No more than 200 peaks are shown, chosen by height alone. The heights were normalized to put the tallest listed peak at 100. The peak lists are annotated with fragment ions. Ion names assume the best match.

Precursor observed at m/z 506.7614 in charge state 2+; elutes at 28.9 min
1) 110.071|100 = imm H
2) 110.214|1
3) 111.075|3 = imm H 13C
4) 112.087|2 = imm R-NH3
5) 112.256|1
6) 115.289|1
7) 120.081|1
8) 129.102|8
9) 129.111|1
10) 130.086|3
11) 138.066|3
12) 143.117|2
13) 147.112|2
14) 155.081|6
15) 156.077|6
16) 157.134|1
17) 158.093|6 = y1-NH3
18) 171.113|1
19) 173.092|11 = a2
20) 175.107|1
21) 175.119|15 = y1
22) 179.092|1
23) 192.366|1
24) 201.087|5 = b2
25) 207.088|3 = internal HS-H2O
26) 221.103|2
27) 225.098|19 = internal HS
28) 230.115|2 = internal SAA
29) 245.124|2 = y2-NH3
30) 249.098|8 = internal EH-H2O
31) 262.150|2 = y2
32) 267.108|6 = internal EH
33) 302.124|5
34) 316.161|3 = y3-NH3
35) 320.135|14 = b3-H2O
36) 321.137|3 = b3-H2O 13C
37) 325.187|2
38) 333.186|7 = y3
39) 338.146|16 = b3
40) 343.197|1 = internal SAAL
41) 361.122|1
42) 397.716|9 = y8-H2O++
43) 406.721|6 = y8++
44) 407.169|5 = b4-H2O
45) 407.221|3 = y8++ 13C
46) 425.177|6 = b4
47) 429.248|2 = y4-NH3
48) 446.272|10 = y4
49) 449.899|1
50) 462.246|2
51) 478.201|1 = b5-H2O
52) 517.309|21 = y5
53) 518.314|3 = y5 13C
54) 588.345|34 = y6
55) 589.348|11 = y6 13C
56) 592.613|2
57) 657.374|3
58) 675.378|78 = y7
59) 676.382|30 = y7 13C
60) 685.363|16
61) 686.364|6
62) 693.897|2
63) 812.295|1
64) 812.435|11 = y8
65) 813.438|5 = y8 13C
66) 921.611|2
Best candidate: AEHSAALASR, almost certain
Modifications: none
Elemental formula: C41H69N15O15
Protein match: Protein SSUH2 homolog (SSUH2, Q9Y2M2)
Observed mass: 1011.508 Da
Order not fixed by the main ion series: A1-E2

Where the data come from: Taxon: Homo sapiens. Frag. method: HCD.